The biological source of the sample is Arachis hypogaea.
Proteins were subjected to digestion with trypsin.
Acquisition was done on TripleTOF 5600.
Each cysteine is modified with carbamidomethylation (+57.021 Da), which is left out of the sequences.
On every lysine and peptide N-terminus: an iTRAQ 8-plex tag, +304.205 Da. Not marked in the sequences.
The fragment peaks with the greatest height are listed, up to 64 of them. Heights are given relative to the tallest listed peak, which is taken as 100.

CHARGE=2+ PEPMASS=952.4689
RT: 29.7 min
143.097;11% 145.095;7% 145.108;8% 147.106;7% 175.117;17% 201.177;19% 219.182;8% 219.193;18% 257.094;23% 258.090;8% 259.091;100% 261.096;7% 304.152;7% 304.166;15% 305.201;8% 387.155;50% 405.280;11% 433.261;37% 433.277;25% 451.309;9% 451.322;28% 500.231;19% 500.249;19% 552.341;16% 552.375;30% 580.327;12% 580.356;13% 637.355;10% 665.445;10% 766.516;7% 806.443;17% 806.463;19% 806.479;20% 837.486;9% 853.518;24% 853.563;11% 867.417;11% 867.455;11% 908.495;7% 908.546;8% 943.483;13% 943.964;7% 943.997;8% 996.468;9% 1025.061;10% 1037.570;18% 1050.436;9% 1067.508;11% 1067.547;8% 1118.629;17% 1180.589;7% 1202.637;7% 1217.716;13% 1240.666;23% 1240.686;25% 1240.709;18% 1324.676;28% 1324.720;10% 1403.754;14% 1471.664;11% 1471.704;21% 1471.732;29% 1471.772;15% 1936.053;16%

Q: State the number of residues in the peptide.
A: Its length is 14 residues.

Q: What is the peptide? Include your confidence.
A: QFGSLAEYTAVEER, probability 99%

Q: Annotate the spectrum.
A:
175.117 → y_1
304.166 → y_2
867.417 → y_7
996.468 → y_8
1067.508 → y_9
1180.589 → y_10
1471.704 → y_13
433.277 → b_1
637.355 → b_3
837.486 → b_5
1037.570 → b_7
1471.772 → b_11
405.280 → a_1
552.341 → a_2
943.483 → p-H2O++
943.964 → p-NH3++